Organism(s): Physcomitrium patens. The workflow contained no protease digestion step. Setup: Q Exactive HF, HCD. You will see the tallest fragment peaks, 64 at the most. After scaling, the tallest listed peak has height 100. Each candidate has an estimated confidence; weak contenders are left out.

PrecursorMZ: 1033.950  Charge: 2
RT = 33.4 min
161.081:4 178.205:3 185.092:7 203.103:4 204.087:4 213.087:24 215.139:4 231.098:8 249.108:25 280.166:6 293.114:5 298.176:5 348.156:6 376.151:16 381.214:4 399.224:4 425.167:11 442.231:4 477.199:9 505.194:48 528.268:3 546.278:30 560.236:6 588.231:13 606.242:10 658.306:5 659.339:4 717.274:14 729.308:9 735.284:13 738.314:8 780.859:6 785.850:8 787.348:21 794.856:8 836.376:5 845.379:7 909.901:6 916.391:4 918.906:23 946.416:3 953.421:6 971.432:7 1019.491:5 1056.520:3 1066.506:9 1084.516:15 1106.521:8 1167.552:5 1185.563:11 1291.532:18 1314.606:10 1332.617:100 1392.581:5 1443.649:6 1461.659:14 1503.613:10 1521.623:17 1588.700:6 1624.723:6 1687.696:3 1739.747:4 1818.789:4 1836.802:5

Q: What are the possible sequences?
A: ETPDYEPESKTDEPSITE
Conf.: 0.99
Runners-up: none

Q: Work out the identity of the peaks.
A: 185.092 internal PS, 203.103 a2, 213.087 b2-H2O, 215.139 internal IT, 231.098 b2, 249.108 y2, 280.166 internal PSI-H2O, 293.114 internal YE, 298.176 internal PSI, 376.151 internal PDY, 399.224 internal PSIT, 425.167 b4-H2O, 442.231 internal PESK, 477.199 internal TPDY, 505.194 internal PDYE, 528.268 y5-H2O, 546.278 y5, 588.231 b5-H2O, 606.242 b5, 658.306 internal PESKTD, 717.274 b6-H2O, 735.284 b6, 909.901 b16^2, 918.906 y16^2, 1019.491 y9, 1106.521 y10, 1314.606 y12-H2O, 1332.617 y12, 1392.581 b12, 1443.649 y13-H2O, 1461.659 y13, 1503.613 b13-H2O, 1521.623 b13, 1624.723 y14, 1687.696 b15-H2O, 1739.747 y15, 1818.789 b16, 1836.802 y16

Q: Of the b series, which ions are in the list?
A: b2, b5, b6, b12, b13 and b16.

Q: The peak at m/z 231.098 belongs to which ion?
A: That's b2 at m/z 231.098, in other words the first 2 residues (ET), charge 1+.